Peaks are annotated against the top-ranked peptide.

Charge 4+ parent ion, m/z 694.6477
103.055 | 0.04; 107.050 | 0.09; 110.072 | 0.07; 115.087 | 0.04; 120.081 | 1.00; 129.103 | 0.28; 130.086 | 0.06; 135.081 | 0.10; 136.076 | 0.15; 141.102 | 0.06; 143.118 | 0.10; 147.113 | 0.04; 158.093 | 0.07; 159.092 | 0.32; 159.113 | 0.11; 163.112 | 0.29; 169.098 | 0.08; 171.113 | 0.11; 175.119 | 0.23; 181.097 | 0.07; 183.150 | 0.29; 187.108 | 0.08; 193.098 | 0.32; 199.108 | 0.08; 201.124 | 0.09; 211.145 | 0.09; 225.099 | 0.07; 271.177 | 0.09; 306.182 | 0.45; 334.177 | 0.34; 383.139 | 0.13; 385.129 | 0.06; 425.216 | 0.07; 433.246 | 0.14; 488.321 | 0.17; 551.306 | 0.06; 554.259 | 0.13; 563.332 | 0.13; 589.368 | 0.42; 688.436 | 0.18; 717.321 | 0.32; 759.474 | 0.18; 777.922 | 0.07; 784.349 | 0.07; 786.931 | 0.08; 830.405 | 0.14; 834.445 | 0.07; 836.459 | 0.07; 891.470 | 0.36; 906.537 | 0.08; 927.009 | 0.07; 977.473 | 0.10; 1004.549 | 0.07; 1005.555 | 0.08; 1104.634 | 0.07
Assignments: y1 +R at 175.119, y4 +SLL at 488.321, y5 +T at 589.368, y6 +V at 688.436, y7 +A at 759.474, y8 +F at 906.537, y10 +PT at 1104.634, b2 +[+57.0215]-YL at 334.177, b3 +V at 433.246, b13^2+ at 786.931, b14^2+ +V at 836.459, y1-NH3 at 158.093, y2-NH3 at 271.177, b13-H2O^2+ at 777.922, b16-NH3^2+ at 927.009, a1 at 193.098, a2 at 306.182, internal AV-CO at 143.118, internal SV-CO at 159.113, internal SV-H2O at 169.098, internal AV at 171.113, internal PT-H2O at 181.097, internal PL-CO at 183.150, internal SV at 187.108, internal PT at 199.108, internal VT at 201.124, internal PL at 211.145, F immonium at 120.081, Y immonium at 136.076
Best hit: [+57.0215]-YLVFKPLREPGQSVPTFAVTSLLR
Match probability: 40%
Measured neutral mass: 2774.562 Da

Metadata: The sample material stems from Equus caballus. Conditions of this sample: material: synovial fluid; extract: native (no depletion). Digestion protease: trypsin. Data acquired on Q Exactive.